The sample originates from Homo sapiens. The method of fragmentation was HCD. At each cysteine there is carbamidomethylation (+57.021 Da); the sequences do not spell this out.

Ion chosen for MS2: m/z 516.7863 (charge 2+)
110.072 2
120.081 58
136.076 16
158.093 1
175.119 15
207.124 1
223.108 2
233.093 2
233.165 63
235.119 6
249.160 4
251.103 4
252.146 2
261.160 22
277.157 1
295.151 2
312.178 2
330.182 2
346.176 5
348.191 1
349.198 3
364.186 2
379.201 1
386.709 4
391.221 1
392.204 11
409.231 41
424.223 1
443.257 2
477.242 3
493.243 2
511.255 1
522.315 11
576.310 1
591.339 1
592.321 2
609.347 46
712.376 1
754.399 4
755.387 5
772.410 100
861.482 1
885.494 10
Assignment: FLYSLPHR
Confidence in the match: confident, 99%
Matched intensity: 96%
Bond coverage: 7 of 7
Observed mass: 1031.558 Da
Assigned peaks:
110.072 2 imm. H
120.081 58 imm. F
136.076 16 imm. Y
158.093 1 y1-NH3
175.119 15 y1
207.124 1 internal-PH-CO
223.108 2 internal-YS-CO
233.093 2 internal-YS-H2O
233.165 63 a2
235.119 6 internal-PH
249.160 4 internal-LY-CO
251.103 4 internal-YS
252.146 2 ?
261.160 22 b2
277.157 1 internal-LY
295.151 2 y2-NH3
312.178 2 y2
330.182 2 ?
346.176 5 internal-LYS-H2O
348.191 1 ?
349.198 3 ?
364.186 2 internal-LYS
379.201 1 ?
386.709 4 y6^2
391.221 1 y3-H2O
392.204 11 y3-NH3
409.231 41 y3
424.223 1 b3
443.257 2 ?
477.242 3 ?
493.243 2 b4-H2O
511.255 1 b4
522.315 11 y4
576.310 1 ?
591.339 1 y5-H2O
592.321 2 y5-NH3
609.347 46 y5
712.376 1 ?
754.399 4 y6-H2O
755.387 5 y6-NH3
772.410 100 y6
861.482 1 ?
885.494 10 y7